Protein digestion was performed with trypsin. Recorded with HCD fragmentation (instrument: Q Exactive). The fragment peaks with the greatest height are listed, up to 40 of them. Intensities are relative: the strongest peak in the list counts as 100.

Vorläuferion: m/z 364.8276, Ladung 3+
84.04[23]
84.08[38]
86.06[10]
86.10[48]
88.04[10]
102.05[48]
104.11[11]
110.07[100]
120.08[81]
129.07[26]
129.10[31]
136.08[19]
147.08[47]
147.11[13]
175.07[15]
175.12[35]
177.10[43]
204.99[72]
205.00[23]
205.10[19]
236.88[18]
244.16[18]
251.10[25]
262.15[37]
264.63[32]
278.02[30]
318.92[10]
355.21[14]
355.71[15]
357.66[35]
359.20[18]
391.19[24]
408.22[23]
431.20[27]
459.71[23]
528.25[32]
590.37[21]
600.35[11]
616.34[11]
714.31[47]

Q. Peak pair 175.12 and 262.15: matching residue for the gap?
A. The interval measures 87.03 and matches serine (S), residue mass 87.03.

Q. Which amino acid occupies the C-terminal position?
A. The residue is arginine (R).

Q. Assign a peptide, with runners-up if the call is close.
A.
1) SSGFGQ(+0.98)HESR (98%)

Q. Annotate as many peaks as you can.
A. 110.07: imm(H), 120.08: imm(F), 102.05: imm(E), 147.08: a2, 714.31: y6, 177.10: int(GF-CO), 262.15: y2, 357.66: y6^2+, 175.12: y1, 528.25: y4, 264.63: y4^2+, 431.20: y7^2+, 391.19: y3, 84.04: imm(E-H2O), 459.71: y8^2+, 205.10: int(GF), 175.07: b2

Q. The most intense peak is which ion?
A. m/z 110.07 represents imm(H), namely the immonium ion of histidine.

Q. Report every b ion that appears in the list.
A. b2.

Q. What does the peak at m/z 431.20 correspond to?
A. That's y7^2+ at m/z 431.20, in other words the last 7 residues (FGQHESR), charge 2+.

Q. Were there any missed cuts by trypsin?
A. It has none.